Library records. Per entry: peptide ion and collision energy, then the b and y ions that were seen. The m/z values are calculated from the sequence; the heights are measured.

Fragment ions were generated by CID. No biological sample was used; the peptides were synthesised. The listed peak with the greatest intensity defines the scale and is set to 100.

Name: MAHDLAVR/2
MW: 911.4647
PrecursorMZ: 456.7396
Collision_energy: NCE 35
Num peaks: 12
175.119 4 y1+
274.187 2 y2+
340.144 7 b3+
345.224 3 y3+
355.701 100 y6++
391.219 16 y7++
568.255 2 b5+
573.336 17 y5+
639.292 1 b6+
710.394 7 y6+
738.360 2 b7+
781.432 3 y7+

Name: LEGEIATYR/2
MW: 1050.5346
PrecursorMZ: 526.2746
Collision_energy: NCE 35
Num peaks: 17
175.119 3 y1+
243.134 29 b2+
300.155 5 b3+
338.182 5 y2+
405.211 2 y7++
429.198 17 b4+
439.230 12 y3+
469.733 4 y8++
510.267 40 y4+
542.282 9 b5+
613.319 8 b6+
623.351 29 y5+
714.367 2 b7+
752.394 5 y6+
809.415 100 y7+
877.430 3 b8+
938.458 5 y8+

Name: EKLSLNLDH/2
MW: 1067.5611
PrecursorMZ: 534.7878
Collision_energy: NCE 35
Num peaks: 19
156.077 6 y1+
258.145 8 b2+
271.104 13 y2+
343.198 2 b6++
349.677 1 y6++
371.229 28 b3+
384.188 13 y3+
406.219 8 y7++
457.253 2 b8++
458.261 8 b4+
470.267 27 y8++
498.231 36 y4+
571.345 7 b5+
611.315 26 y5+
685.388 5 b6+
698.347 82 y6+
798.472 4 b7+
811.431 100 y7+
913.499 21 b8+

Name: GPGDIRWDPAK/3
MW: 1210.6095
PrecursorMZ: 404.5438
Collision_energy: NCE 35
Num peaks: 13
147.113 1 y1+
155.081 6 b2+
212.103 1 b3+
315.203 29 y3+
327.130 26 b4+
386.709 3 y6++
440.214 3 b5+
443.251 86 y7++
449.214 31 b8++
500.764 3 y8++
529.275 100 y9++
533.259 4 b10++
577.801 2 y10++

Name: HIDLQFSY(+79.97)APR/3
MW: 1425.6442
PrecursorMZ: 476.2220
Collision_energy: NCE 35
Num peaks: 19
175.119 1 y1+
251.150 2 b2+
272.172 6 y2+
304.164 36 b5++
337.139 53 y5++
343.209 12 y3+
366.177 7 b3+
377.698 43 b6++
410.673 100 y6++
421.214 51 b7++
479.261 2 b4+
531.244 5 y8++
542.729 3 b8++
578.247 4 b9++
586.238 44 y4+
607.320 76 b5+
673.271 48 y5+
754.388 25 b6+
820.339 37 y6+

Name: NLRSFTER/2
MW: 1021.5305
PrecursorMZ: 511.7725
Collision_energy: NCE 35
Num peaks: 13
175.119 49 y1+
228.134 6 b2+
304.162 6 y2+
384.235 17 b3+
398.209 9 y6++
405.209 11 y3+
454.751 11 y7++
471.267 6 b4+
552.278 14 y4+
618.336 14 b5+
639.310 66 y5+
719.383 20 b6+
848.426 100 b7+

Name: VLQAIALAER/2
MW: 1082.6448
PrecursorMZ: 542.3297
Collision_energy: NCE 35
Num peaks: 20
175.119 8 y1+
213.160 13 b2+
304.162 30 y2+
336.706 1 y6++
341.218 23 b3+
375.199 50 y3+
412.255 26 b4+
436.253 69 y8++
488.283 57 y4+
492.795 10 y9++
525.340 47 b5+
559.320 100 y5+
596.377 36 b6+
672.404 43 y6+
709.461 37 b7+
743.441 62 y7+
780.498 25 b8+
871.500 46 y8+
909.540 9 b9+
984.584 2 y9+

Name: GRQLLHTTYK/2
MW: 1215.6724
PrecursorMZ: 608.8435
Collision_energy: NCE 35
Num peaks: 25
214.130 7 b2+
284.682 2 b5++
310.176 38 y2+
325.169 5 y5++
342.188 7 b3+
353.211 15 b6++
381.711 10 y6++
403.735 20 b7++
411.224 47 y3+
438.253 10 y7++
454.259 65 b8++
455.272 23 b4+
502.282 8 y8++
512.271 83 y4+
535.791 83 b9++
568.357 100 b5+
580.333 23 y9++
649.330 32 y5+
705.415 95 b6+
762.414 45 y6+
806.463 35 b7+
875.499 8 y7+
907.511 52 b8+
1003.557 12 y8+
1070.574 38 b9+